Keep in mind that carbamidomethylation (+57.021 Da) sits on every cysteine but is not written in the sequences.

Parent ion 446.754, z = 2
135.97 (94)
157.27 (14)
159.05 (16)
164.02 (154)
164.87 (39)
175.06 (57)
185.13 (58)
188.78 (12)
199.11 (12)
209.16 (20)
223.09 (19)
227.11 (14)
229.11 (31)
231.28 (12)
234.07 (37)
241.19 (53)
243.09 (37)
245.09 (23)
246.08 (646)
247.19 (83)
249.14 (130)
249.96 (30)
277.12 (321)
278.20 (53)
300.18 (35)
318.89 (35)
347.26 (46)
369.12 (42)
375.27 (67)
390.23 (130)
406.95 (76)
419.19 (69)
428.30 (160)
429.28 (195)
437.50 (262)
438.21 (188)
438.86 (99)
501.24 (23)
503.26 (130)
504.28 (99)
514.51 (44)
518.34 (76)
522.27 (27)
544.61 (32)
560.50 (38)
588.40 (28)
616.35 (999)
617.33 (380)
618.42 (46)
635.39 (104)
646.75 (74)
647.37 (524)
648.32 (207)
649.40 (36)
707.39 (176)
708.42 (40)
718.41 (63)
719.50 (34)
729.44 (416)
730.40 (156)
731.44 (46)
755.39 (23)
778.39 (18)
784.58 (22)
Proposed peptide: (+26)-HLLQEAR
Posterior probability: 0.85
Mods: an acetaldehyde adduct on the N-terminus
Calculated mass: 891.4926 Da
Backbone bonds with an ion: 6 of 6
From protein: Protein transport protein Sec16A (SEC16A, O15027)
Peak labels: 135.97 a1+, 164.02 b1+, 175.06 y1+, 229.11 y2-NH3+, 246.08 y2+, 249.14 a2+, 277.12 b2+, 375.27 y3+, 390.23 b3+, 501.24 b4-NH3+, 503.26 y4+, 518.34 b4+, 616.35 y5+, 617.33 y5+ iso1, 647.37 b5+, 648.32 b5+ iso1, 718.41 b6+, 719.50 b6+ iso1, 729.44 y6+, 730.40 y6+ iso1

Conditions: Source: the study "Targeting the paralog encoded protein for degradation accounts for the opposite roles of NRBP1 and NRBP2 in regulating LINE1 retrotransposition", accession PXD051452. The sample comes from Homo sapiens. Experimental condition: strain: MCF-7; material: cells; extract: immunoprecipitate, in-gel trypsin digest. Peptides were produced with trypsin as the protease. Expect fragment mass errors of up to 0.5 m/z.